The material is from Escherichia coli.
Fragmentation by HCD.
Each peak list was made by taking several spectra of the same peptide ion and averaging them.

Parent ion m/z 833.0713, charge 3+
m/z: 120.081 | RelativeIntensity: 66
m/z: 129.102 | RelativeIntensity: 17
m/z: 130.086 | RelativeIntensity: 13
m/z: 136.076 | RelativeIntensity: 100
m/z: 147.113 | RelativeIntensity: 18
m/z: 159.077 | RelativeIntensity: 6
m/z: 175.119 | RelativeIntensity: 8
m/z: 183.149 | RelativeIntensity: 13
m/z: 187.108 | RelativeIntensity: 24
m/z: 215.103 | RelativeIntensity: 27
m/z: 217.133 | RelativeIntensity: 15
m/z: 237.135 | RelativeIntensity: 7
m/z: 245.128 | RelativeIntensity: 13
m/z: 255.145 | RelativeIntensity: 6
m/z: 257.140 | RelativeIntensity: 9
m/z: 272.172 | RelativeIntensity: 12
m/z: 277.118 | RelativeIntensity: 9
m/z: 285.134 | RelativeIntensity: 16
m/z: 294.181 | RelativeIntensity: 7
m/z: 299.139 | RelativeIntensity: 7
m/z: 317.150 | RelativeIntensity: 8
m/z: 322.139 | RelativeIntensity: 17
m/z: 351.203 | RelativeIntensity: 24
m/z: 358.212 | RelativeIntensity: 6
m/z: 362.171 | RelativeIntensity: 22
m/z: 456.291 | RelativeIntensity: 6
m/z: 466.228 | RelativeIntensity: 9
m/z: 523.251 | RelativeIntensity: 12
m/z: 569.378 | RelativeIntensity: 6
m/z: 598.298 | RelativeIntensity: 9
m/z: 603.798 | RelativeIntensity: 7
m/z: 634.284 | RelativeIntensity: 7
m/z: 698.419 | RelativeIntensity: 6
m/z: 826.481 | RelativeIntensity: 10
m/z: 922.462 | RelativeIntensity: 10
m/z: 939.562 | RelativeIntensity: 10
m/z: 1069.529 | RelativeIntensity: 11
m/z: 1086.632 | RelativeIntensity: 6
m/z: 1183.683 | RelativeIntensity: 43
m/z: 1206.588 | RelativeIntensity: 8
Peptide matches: {"DVFVHFSAIQNDGYKSLDEGQK": 0.60, "anything else": 0.40}
Explained peaks: immonium F at 120.081; y1-H2O at 129.102; y1-NH3 at 130.086; immonium Y at 136.076; y1 at 147.113; internal SA at 159.077; a2 at 187.108; b2 at 215.103; internal VH at 237.135; internal HF-CO at 257.140; internal HF at 285.134; b3 at 362.171; b5 at 598.298